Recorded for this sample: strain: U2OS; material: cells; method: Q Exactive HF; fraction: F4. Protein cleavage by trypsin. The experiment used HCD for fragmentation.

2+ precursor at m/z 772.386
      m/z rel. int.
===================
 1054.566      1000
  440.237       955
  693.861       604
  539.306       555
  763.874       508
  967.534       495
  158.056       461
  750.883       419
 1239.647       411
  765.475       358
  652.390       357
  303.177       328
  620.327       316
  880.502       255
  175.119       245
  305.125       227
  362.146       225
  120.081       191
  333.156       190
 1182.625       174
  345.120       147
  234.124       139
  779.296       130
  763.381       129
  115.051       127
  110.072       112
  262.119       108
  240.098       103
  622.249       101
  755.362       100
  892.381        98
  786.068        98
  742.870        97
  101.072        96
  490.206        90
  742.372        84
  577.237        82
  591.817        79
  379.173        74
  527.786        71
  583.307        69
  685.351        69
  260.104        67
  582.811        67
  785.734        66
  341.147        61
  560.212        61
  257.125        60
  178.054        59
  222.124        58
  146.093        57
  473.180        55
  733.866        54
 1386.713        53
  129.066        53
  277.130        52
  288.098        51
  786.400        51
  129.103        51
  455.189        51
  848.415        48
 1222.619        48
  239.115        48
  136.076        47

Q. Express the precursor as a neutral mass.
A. Mass (neutral) 1542.757 Da, computed as (m/z − 1.00728) × 2.

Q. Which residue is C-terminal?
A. That is arginine (R).

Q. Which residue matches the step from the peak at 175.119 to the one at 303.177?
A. Observed 128.058, residue mass 128.059, matched to glutamine (Q).

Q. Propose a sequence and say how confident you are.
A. (+43.01)-NFGQSSDLLVHQR
Chance of being right: 0.99

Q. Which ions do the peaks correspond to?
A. 101.072 imm(Q), 110.072 imm(H), 120.081 imm(F), 158.056 b1, 175.119 y1, 277.130 a2, 288.098 b2-NH3, 303.177 y2, 305.125 b2, 333.156 FGQ internal, 345.120 b3-NH3, 362.146 b3, 440.237 y3, 473.180 b4-NH3, 490.206 b4, 527.786 y9(2+), 539.306 y4, 560.212 b5-NH3, 577.237 b5, 582.811 y10-H2O(2+), 583.307 y10-NH3(2+), 591.817 y10(2+), 620.327 y11(2+), 652.390 y5, 685.351 y12-NH3(2+), 693.861 y12(2+), 763.381 prec-H2O(2+), 763.874 prec-NH3(2+), 765.475 y6, 779.296 b7, 880.502 y7, 892.381 b8, 967.534 y8, 1054.566 y9, 1182.625 y10, 1222.619 y11-NH3, 1239.647 y11, 1386.713 y12

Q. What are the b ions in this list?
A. b1, b2, b3, b4, b5, b7 and b8.

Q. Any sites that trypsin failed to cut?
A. Zero.

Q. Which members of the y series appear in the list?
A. y1, y2, y3, y4, y5, y6, y7, y8, y9, y10, y11 and y12.

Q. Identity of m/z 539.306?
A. m/z 539.306 is y4: the last 4 residues (VHQR), charge 1+.